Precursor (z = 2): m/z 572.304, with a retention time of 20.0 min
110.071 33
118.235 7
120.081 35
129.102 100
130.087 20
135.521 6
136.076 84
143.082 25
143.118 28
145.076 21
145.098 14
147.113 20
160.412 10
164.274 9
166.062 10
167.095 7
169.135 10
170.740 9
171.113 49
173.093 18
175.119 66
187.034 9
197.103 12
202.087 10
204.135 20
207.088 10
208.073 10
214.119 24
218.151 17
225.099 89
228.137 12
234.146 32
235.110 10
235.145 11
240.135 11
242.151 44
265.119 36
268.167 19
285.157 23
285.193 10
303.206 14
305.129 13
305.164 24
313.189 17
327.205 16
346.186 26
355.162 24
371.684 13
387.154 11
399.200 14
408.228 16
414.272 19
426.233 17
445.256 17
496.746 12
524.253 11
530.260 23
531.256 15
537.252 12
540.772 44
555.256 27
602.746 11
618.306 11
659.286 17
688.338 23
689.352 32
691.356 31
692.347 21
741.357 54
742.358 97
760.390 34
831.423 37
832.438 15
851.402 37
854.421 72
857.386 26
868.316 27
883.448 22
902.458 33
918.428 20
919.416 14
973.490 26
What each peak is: 147.113 y_1, 204.135 y_2, 303.206 y_3, 618.306 y_6, 689.352 y_7, 760.390 y_8, 831.423 y_9, 902.458 y_10, 973.490 y_11, 171.113 b_2, 242.151 b_3, 313.189 b_4, 129.102 y_1-H2O, 130.087 y_1-NH3, 285.193 y_3-H2O, 371.684 y_8-H2O^2, 143.118 a_2, 214.119 int(AAA), 285.157 int(AAAA), 387.154 int(ADAE)
Peptide: VAAAAAADAEVGK
Reliability: confident, 99%
Calculated mass: 1142.5932 Da | Share of listed intensity explained: 28% | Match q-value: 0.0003 | Protein match: tRNA (cytosine(34)-C(5))-methyltransferase (Nsun2, Q9W4M9)

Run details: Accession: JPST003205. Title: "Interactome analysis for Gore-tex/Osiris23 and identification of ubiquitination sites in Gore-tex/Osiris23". The sample derives from Drosophila melanogaster. S2 cells transfected with HA- or Flag-tagged Gox; RIPA lysis; immunoprecipitation with antibody magnetic beads; digestion; nanoLC C18 with LTQ-Orbitrap Velos Pro (CID, experiment 1) or Orbitrap Eclipse with Aurora column (HCD, experiments 2-3), data-dependent. Sample details: strain: Schneider 2 (S2) cells; material: cultured cells; medium: Sf-900II serum-free medium. Protein cleavage by trypsin.